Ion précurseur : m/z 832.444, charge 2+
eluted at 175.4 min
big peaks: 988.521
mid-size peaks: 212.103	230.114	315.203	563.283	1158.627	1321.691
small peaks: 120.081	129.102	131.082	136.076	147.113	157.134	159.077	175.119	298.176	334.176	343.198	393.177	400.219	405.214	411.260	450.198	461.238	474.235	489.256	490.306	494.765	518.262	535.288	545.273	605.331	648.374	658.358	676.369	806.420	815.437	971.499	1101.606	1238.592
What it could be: {"ASAIYGIPSTTLWQR": "confident"}
Mods: none | Formula: C76H118N20O22 | Monoisotopic mass: 1662.8730 Da | Intensity explained: 83% | Backbone bonds with an ion: 8 of 14 | From protein: Pipsqueak, isoform O (psq, A0A6M3Q7H0) | Order not fixed by the main ion series: A1-S2, P8-L12, W13-Q14
Fragment matches: a2 = 131.082 | Y immonium = 136.076 | b2 = 159.077 | y1 = 175.119 | b3-H2O = 212.103 | b3 = 230.114 | int(IPS) = 298.176 | a4 = 315.203 | int(IYG) = 334.176 | b4 = 343.198 | int(AIYG) = 405.214 | y3 = 489.256 | y8++ = 494.765 | a6 = 535.288 | b6-H2O = 545.273 | b6 = 563.283 | a7 = 648.374 | b7-H2O = 658.358 | b7 = 676.369 | y8-NH3 = 971.499 | y8 = 988.521 | y9 = 1101.606 | y10 = 1158.627 | y11 = 1321.691

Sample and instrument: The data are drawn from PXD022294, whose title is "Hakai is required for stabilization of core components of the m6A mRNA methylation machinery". Origin (species): Drosophila melanogaster. Conditions of this sample: strain: S2R+; material: cells; genotype: control knockdown (lacZ dsRNA). Digest: trypsin. Instrument: Q Exactive Plus (fragmentation by HCD).